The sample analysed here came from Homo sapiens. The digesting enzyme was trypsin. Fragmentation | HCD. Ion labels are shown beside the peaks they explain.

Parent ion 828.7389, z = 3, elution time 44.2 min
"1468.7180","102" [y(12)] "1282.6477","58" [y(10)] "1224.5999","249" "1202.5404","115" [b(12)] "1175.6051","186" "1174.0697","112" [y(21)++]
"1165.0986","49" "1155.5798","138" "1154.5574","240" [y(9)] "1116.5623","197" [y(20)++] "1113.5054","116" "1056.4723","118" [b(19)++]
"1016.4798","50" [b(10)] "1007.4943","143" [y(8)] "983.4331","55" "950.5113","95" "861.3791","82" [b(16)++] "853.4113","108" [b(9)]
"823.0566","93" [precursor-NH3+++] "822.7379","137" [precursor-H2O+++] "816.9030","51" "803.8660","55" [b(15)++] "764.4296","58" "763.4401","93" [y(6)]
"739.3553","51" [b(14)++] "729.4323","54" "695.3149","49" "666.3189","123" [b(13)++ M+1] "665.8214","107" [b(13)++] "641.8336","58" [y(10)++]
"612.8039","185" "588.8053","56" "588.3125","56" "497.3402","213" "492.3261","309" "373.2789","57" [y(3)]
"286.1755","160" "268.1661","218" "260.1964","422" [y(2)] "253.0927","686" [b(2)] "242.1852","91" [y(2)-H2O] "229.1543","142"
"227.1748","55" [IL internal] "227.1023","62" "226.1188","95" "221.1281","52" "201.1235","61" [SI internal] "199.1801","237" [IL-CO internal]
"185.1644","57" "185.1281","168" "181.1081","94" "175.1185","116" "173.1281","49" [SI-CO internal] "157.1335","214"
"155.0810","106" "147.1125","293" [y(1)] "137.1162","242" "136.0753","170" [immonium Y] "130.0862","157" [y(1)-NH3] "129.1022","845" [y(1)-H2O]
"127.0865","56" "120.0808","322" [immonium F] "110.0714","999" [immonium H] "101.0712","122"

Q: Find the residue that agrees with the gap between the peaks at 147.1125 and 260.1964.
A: The two peaks differ by 113.0839; this matches leucine or isoleucine (L/I), residue mass 113.0841.

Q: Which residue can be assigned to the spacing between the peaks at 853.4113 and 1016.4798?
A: The step is 163.0685; tyrosine (Y) has residue mass 163.0633 and matches it.

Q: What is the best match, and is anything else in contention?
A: HN[+0.9840]GTGGKSIYGEKFEDENFILK
Confidence: 99%